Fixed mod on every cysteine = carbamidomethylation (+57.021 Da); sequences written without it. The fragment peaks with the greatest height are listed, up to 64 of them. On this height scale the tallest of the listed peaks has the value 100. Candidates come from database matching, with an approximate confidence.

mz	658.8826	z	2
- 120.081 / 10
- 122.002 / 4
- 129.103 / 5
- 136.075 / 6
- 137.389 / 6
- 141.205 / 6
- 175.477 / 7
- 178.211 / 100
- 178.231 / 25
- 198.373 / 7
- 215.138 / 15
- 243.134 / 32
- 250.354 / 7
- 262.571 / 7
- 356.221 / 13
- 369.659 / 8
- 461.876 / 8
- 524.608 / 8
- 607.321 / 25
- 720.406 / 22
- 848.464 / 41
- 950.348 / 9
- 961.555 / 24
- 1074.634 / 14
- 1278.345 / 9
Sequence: ELLIQIFSTPR, probability 99%
Modified residues: none
Matched intensity: 47%
Backbone bonds with an ion: 5 of 10
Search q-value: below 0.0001
From protein: Ribosome biogenesis protein BRX1 homolog (BRIX1, Q8TDN6)
Position in protein: 183-193
Organism: Homo sapiens
Measured neutral mass: 1315.751 Da
Residues the ladder does not order: E1-L2, F7-R11
Interpreted peaks: {"848.464": "y7", "243.134": "b2", "607.321": "y5", "961.555": "y8", "720.406": "y6", "215.138": "a2", "1074.634": "y9", "356.221": "b3", "120.081": "imm(F)"}

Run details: The sample was sourced from Homo sapiens. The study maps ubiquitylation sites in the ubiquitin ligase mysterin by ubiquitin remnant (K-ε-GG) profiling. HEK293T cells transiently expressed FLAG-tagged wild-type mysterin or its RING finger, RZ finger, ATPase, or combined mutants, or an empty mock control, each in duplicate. Experimental condition: strain: HEK293T; material: cells; genotype: mysterin wild type overexpression; extract: K-ε-GG ubiquitin remnant peptide enrichment. The digesting enzyme was trypsin. Acquisition details: instrument Orbitrap Fusion Lumos, fragmentation HCD.